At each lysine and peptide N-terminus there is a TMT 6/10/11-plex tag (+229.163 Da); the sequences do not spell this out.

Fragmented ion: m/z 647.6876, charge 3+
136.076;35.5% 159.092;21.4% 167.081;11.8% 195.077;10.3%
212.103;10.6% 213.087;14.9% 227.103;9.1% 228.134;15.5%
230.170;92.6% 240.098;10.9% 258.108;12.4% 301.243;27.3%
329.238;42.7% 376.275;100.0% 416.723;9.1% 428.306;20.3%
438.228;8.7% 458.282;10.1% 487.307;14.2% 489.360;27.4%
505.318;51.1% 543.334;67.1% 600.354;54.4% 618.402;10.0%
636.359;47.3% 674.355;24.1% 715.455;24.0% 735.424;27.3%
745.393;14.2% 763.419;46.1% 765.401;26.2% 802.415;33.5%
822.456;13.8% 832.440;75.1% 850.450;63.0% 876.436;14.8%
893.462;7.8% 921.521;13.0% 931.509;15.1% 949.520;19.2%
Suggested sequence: VVDGYSVVQEMEK
Est. probability: 0.99
Not ruled out: n/a
Modifications: only the fixed ones
Molecular formula: C80[13C]8H143N17[15N]2O27S
Theoretical neutral mass: 1940.0331 Da
Mass error: +4.1 ppm
Observed mass: 1940.041 Da
Ion assignments: 376.275 (y1) | 230.170 (cleaved tag) | 832.440 (b6-H2O) | 543.334 (b3) | 850.450 (b6) | 600.354 (b4) | 505.318 (y2) | 636.359 (y3) | 763.419 (b5) | 329.238 (b1) | 136.076 (Imm-Y) | 735.424 (a5) | 301.243 (a1) | 765.401 (y4) | 428.306 (b2) | 949.520 (b7) | 228.134 (int(VQ)) | 931.509 (b7-H2O) | 876.436 (y5-NH3) | 487.307 (y2-H2O) | 822.456 (a6) | 921.521 (a7) | 258.108 (int(QE)) | 240.098 (int(QE-H2O)) | 438.228 (y5-H2O²⁺) | 893.462 (y5)

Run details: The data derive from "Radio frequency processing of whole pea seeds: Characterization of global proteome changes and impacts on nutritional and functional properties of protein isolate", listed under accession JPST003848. Sample from Lathyrus oleraceus subsp. oleraceus. Sample details: material: seed protein isolate. Protein cleavage by trypsin. Precursors were fragmented using HCD; instrument: Q Exactive.